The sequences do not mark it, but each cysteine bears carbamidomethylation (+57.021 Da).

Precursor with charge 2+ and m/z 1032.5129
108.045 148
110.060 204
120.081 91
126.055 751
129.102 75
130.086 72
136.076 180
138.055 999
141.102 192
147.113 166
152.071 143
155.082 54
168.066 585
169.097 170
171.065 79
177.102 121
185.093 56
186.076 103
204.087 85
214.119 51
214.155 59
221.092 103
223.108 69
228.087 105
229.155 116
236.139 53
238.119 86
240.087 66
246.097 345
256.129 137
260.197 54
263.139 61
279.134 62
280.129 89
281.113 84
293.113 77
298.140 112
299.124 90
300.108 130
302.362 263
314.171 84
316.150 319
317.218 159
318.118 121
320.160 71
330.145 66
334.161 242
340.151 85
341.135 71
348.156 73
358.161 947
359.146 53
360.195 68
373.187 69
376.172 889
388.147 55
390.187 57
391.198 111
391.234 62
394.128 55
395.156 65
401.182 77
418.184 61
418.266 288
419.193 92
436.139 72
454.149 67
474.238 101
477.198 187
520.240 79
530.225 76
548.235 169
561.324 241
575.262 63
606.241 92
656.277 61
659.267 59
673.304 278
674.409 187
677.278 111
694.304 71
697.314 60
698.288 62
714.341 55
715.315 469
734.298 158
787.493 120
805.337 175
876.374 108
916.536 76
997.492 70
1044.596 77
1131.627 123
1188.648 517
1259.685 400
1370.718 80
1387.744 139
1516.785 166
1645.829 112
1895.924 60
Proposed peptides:
1) APSYEEQAGSQELLE(me)TGIK, 90%
Mods: methylation on E15
Chemical formula: C89H142N22O34
Monoisotopic mass: 2063.0059 Da
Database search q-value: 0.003
Source protein: ATP synthase subunit beta (atpD, Q5ZRA1)
Protein's organism: Legionella pneumophila
Observed mass: 2063.011 Da
Order not fixed by the main ion series: A1-P2
Annotated peaks: 129.102 y1-H2O | 130.086 y1-NH3 | 136.076 Y immonium | 141.102 a2 | 147.113 y1 | 169.097 b2 | 238.119 b3-H2O | 256.129 b3 | 260.197 y2 | 317.218 y3 | 330.145 internal-PSY-H2O | 348.156 internal-PSY | 391.198 a4 | 401.182 b4-H2O | 418.266 y4 | 419.193 b4 | 477.198 internal-PSYE | 520.240 a5 | 530.225 b5-H2O | 548.235 b5 | 561.324 y5 | 606.241 internal-PSYEE | 659.267 b6-H2O | 674.409 y6 | 677.278 b6 | 734.298 internal-PSYEEQ | 787.493 y7 | 805.337 b7 | 876.374 b8 | 916.536 y8 | 1044.596 y9 | 1131.627 y10 | 1188.648 y11 | 1259.685 y12 | 1370.718 y13-NH3 | 1387.744 y13 | 1516.785 y14 | 1645.829 y15 | 1895.924 y17

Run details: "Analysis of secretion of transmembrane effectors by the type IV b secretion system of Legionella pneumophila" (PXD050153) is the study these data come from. Sample source (organism): Legionella pneumophila. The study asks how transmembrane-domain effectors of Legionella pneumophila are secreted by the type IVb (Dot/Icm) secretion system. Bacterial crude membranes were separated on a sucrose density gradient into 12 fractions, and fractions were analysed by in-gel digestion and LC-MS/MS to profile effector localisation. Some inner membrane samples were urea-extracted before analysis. Proteolytic enzyme: trypsin. Peptides were fragmented with HCD and the spectra were recorded on Q Exactive.